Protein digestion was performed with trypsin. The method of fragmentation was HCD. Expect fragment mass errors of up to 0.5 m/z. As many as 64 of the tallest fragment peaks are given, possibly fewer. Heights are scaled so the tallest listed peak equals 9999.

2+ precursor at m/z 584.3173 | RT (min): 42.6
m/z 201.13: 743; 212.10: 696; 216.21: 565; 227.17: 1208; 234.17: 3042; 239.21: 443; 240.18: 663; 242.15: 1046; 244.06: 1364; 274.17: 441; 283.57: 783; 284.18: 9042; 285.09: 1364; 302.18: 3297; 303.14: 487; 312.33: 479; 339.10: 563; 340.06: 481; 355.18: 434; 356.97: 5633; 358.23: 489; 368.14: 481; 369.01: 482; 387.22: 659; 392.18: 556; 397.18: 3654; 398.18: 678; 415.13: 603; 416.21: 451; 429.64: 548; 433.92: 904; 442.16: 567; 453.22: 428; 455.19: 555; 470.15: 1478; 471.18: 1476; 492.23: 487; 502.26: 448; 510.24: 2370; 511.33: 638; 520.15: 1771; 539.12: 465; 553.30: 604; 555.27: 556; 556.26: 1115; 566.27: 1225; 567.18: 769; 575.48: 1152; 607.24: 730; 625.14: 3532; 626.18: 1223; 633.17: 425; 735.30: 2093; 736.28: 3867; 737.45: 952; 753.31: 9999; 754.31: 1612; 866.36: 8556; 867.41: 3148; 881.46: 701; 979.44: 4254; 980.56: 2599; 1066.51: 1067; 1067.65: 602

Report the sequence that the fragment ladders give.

The precursor at m/z 584.3173, charge 2+, has a neutral mass of 1166.620 Da.

Take water plus a proton (19.018) as the start and read the y series from the C-terminus:
y2 234.17: +215.15 = a gap, perhaps K/Q + S, or N + T
y3 397.18: +163.01 = Y
y4 510.24: +113.06 = L/I
y5 625.14: +114.90 = D
y6 753.31: +128.17 = K/Q
y7 866.36: +113.05 = L/I
y8 979.44: +113.08 = L/I
y9 1066.51: +87.07 = S
Beyond the last y ion, up to the whole peptide (MH+): 101.12 = T

b ladder from the N-terminus, baseline proton = 1.007:
b ion 302.18: +301.17 = a gap, perhaps D + W
b ion 415.13: +112.95 = L/I

What the steps support is TSLL(K/Q)DLY[215.15]; they leave the rest open. Read L as L or I.

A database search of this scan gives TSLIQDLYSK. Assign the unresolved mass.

215.15: SK, 215.127 by calculation
Calculated mass 1166.618 Da; observed 1166.620 Da.

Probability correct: 0.99
Annotation: 216.21 -> y2-18, 234.17 -> y2, 274.17 -> a3, 284.18 -> b3-18, 302.18 -> b3, 387.22 -> a4, 397.18 -> y3, 398.18 -> y3 iso1, 415.13 -> b4, 433.92 -> y7^2, 492.23 -> y4-18, 510.24 -> y4, 511.33 -> y4 iso1, 575.48 -> precursor-18^2, 607.24 -> y5-18, 625.14 -> y5, 626.18 -> y5 iso1, 735.30 -> y6-18, 753.31 -> y6, 866.36 -> y7, 867.41 -> y7 iso1, 979.44 -> y8, 980.56 -> y8 iso1, 1066.51 -> y9, 1067.65 -> y9 iso1